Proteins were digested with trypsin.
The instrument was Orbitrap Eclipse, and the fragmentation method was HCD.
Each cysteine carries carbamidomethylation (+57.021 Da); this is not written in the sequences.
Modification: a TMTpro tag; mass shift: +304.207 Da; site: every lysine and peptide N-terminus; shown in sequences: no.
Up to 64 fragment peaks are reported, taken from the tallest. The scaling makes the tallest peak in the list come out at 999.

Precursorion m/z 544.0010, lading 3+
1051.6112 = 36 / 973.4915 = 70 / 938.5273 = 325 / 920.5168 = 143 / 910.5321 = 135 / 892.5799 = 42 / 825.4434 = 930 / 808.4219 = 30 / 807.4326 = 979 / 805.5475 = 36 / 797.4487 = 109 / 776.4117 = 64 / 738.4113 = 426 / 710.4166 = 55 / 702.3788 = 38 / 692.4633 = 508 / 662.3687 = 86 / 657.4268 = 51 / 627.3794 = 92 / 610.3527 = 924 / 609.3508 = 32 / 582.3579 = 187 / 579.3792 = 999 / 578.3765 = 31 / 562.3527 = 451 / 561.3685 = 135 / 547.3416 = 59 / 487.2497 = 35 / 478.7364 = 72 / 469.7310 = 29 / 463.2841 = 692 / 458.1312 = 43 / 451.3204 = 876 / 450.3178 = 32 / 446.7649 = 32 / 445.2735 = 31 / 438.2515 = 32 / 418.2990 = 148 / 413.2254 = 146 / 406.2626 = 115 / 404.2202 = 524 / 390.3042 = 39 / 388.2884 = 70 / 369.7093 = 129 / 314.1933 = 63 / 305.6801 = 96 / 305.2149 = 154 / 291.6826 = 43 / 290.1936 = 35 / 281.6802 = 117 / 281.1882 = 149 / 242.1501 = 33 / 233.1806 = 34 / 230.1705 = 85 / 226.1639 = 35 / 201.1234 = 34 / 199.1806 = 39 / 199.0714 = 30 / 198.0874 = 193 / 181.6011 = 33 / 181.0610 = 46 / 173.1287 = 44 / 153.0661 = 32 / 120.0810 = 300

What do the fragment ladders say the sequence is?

Converting the precursor at m/z 544.0010 (3+) to neutral mass gives 1628.981 Da.

y series, read from the C-terminus, starting from water plus a proton (19.018):
y1 451.3204: +432.3026 = K(+304.21)
y2 579.3792: +128.0588 = Q
y3 692.4633: +113.0841 = L/I
y4 805.5475: +113.0842 = L/I
y5 892.5799: +87.0324 = S
Delta mass, final y ion to intact peptide (MH+): 737.41 = a stretch of undetermined residues

The b-ion series, read from the N-terminus, with a start of 1.007 (one proton):
b1 406.2626: +405.2553 = T with the terminal +304.21
b2 463.2841: +57.0215 = G
b3 610.3527: +147.0686 = F
b4 738.4113: +128.0586 = Q
b5 825.4434: +87.0321 = S
b6 938.5273: +113.0839 = L/I
b7 1051.6112: +113.0839 = L/I
From the final b ion to the whole peptide (MH+ minus water): 560.37 = a gap consistent with K(+304.21) + Q

The peptide in the match is TGFQSLIQK, at 1628.975 Da by calculation. The ladders do not distinguish L from I.

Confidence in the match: almost certain
Peak assignments: {"579.38": "y2", "807.43": "b5-H2O", "825.44": "b5", "610.35": "b3", "451.32": "y1", "463.28": "b2", "692.46": "y3", "562.35": "y2-NH3", "738.41": "b4", "938.53": "b6", "120.08": "imm F", "582.36": "a3", "305.21": "tag ion", "920.52": "b6-H2O", "910.53": "a6", "561.37": "y2-H2O", "281.68": "y2-NH3²⁺", "406.26": "b1", "797.45": "a5", "710.42": "a4", "173.13": "int. SL-CO", "892.58": "y5", "805.55": "y4", "1051.61": "b7", "290.19": "y2²⁺", "226.16": "y1²⁺", "201.12": "int. SL", "242.15": "int. IQ", "445.27": "b2-H2O", "808.42": "b5-NH3"}